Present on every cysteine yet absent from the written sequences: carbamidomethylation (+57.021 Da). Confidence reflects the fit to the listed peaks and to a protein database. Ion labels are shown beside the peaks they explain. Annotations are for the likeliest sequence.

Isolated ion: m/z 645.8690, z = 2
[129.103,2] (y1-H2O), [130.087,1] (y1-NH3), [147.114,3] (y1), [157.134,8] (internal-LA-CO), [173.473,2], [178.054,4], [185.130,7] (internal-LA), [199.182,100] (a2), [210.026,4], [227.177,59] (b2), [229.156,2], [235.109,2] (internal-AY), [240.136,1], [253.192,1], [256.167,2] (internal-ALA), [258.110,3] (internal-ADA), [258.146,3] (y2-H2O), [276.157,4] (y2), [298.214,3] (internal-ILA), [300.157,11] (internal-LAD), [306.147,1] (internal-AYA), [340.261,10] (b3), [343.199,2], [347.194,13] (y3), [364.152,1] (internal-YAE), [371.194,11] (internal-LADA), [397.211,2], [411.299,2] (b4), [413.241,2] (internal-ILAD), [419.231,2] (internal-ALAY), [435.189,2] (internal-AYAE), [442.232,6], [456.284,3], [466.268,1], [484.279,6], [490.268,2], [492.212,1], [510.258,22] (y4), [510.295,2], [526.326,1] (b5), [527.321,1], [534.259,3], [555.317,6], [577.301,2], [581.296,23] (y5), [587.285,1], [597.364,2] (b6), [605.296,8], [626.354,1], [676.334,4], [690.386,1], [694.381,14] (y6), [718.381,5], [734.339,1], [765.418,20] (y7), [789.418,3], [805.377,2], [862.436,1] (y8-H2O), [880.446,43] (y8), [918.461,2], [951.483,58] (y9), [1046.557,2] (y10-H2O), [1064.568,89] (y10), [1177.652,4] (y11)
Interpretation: LILADALAYAEK, 99%
PTMs: none
Formula: C60H99N13O18
Monoisotopic mass: 1289.7231 Da
Share of listed intensity explained: 87%
Backbone bonds with an ion: 11 of 11
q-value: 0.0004
From protein: Probable cytosol aminopeptidase (pepA, Q1Q646)
Residues: 355-366
Protein's organism: Kuenenia stuttgartiensis

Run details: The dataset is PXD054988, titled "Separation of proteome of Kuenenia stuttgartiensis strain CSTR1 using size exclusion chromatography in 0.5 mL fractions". Taxonomy: Candidatus Kuenenia stuttgartensis. Experimental condition: run type: fraction series; strain: CSTR1; material: cell extract; extract: size exclusion fraction F4 (0.5 mL); fraction: F4. Proteins were proteolysed with trypsin. Spectra were recorded on Orbitrap Fusion using HCD fragmentation.